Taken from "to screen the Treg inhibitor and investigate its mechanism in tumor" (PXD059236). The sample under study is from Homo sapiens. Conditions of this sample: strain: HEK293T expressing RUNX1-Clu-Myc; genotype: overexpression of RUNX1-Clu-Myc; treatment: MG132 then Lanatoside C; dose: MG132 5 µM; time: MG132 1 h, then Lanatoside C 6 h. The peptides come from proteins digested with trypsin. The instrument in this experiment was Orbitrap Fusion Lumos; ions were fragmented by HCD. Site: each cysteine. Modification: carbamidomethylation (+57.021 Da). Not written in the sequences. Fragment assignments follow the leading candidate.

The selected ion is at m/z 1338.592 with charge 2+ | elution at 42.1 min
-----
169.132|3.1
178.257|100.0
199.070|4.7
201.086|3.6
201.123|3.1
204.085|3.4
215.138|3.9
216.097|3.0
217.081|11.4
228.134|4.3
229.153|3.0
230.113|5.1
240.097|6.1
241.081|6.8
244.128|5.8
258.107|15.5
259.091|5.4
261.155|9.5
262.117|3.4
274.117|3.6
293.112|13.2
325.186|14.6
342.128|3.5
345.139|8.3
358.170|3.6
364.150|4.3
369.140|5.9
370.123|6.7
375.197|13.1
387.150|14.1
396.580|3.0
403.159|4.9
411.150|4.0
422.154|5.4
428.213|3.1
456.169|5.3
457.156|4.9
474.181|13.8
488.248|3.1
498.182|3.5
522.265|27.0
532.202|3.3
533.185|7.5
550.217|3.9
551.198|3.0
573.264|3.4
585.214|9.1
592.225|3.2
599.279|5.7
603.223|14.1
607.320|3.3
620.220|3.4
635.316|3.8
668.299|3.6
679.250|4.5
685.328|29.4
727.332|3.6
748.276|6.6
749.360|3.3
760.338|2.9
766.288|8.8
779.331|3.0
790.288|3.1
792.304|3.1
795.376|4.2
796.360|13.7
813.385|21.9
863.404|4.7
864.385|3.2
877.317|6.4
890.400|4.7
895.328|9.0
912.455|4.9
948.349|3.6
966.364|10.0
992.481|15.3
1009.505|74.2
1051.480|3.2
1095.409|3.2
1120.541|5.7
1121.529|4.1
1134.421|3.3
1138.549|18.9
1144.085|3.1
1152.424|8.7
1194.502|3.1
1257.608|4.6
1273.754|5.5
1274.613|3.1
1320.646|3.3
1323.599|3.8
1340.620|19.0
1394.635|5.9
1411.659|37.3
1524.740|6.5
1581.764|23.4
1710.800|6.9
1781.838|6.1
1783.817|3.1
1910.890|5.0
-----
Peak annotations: 261.155 y2 +NK, 375.197 y3 +N, 522.265 y4 +F, 685.328 y5 +Y, 813.385 y6 +Q, 912.455 y7 +V, 1009.505 y8 +P, 1138.549 y9 +E, 1340.620 y10 +W(+15.99), 1411.659 y11 +A, 1524.740 y12 +I, 1581.764 y13 +G, 1710.800 y14 +E, 1781.838 y15 +A, 1910.890 y16 +E, 217.081 b2 +SE, 345.139 b3 +Q, 474.181 b4 +E, 603.223 b5 +E, 766.288 b6 +Y, 895.328 b7 +E, 966.364 b8 +A, 1095.409 b9 +E, 1152.424 b10 +G, 244.128 y2-NH3, 358.170 y3-NH3, 668.299 y5-NH3, 796.360 y6-NH3, 992.481 y8-NH3, 1120.541 y9-H2O, 1121.529 y9-NH3, 1323.599 y10-NH3, 1394.635 y11-NH3, 199.070 b2-H2O, 456.169 b4-H2O, 457.156 b4-NH3, 585.214 b5-H2O, 748.276 b6-H2O, 877.317 b7-H2O, 948.349 b8-H2O, 1134.421 b10-H2O, 201.086 internal EA, 228.134 internal VQ, 230.113 internal EQ-CO, 240.097 internal EQ-H2O, 241.081 internal EE-H2O, 258.107 internal EQ, 259.091 internal EE, 262.117 internal FN, 274.117 internal AW(+15.99), 293.112 internal EY, 325.186 internal PVQ, 364.150 internal YEA, 369.140 internal EQE-H2O, 387.150 internal EQE, 403.159 internal AW(+15.99)E, 422.154 internal EEY, 488.248 internal PVQY, 551.198 internal EEYE, 635.316 internal PVQYF, 749.360 internal PVQYFN
Peptide: SEQEEYEAEGIAW(+15.99)EPVQYFNNK
Est. probability: 90%
PTMs: oxidation on W13; Molecular formula: C119H166N28O43; Matched intensity: 72%; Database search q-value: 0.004; From protein: Unconventional myosin-Ic (MYO1C, O00159); Residues: 456-477; Protein's organism: Homo sapiens; Measured neutral mass: 2675.169 Da